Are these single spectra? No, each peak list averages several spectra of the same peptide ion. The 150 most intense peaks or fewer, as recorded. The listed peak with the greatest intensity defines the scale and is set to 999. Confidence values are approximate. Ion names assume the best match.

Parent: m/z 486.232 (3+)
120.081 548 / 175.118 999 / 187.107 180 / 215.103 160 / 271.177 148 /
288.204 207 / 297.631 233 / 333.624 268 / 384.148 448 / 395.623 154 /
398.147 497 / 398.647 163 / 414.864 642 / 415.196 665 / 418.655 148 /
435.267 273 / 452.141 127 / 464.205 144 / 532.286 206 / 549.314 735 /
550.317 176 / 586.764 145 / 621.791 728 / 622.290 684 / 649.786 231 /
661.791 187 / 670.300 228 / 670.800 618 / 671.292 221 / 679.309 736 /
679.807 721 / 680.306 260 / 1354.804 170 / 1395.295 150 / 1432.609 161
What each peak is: 120.081 is imm. F; 175.118 is y1; 187.107 is a2; 215.103 is b2; 271.177 is y2-NH3; 288.204 is y2; 414.864 is y10^3; 415.196 is y10^3+i; 621.791 is y10^2; 622.290 is y10^2+i; 670.300 is y11-H2O^2; 670.800 is y11-NH3^2; 671.292 is y11-NH3^2+i; 679.309 is y11^2; 679.807 is y11^2+i; 680.306 is y11^2+2i
Sequence: VDEFVGM[Oxidation]LDM[Oxidation]IR
P(correct): 90%
Also possible: none in contention
PTMs: oxidation on M7 and oxidation on M10
Theoretical neutral mass: 1455.6738 Da
Organism: Mus musculus
Residues whose order the peaks leave open: E3-M10

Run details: Derived from Mus musculus. Spectra were acquired by HCD fragmentation.